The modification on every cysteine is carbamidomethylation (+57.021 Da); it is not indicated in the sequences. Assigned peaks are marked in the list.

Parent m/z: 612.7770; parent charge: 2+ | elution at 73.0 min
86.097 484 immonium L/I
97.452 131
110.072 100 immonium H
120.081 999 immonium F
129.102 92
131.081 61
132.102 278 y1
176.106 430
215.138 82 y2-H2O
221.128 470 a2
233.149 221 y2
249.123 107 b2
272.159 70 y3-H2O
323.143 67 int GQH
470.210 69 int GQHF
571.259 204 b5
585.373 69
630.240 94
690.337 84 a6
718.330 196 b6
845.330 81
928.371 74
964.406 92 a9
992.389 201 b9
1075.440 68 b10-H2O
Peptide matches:
- FTGQHFCGGTL, 0.99
Molecular formula: C54H77N15O16S; Monoisotopic mass: 1223.5393 Da; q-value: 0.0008; Cleavage: one end was not made by the enzyme

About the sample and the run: The protease here was trypsin. Which instrument? Q Exactive Plus.